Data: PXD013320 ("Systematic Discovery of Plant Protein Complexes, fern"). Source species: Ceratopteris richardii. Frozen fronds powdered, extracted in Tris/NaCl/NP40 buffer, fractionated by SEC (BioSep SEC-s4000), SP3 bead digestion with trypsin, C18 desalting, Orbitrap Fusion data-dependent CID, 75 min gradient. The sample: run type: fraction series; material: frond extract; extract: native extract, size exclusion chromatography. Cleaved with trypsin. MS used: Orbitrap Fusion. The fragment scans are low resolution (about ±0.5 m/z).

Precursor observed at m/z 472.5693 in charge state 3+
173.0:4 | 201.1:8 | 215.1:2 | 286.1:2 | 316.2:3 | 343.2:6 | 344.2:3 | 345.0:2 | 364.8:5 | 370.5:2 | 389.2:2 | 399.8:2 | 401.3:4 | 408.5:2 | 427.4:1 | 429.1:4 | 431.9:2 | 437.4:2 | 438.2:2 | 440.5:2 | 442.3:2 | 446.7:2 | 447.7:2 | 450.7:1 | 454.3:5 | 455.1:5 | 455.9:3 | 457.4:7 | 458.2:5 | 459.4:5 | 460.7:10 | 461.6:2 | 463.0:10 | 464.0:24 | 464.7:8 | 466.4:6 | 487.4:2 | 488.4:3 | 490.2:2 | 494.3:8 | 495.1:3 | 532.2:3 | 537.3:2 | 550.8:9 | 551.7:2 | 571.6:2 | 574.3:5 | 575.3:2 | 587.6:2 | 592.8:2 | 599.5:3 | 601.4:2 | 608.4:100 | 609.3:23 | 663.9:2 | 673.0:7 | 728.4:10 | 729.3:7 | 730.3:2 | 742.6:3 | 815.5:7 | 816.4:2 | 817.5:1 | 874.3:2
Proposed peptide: AEDLWNTKDPAR [99%]
Modifications: none
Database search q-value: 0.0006
Stretches of unproven order: W5-D9, P10-R12
Peak annotations: 173.0 -> a2, 201.1 -> b2, 316.2 -> b3, 343.2 -> y3, 429.1 -> b4, 494.3 -> y8++, 550.8 -> y9++, 608.4 -> y10++, 673.0 -> y11++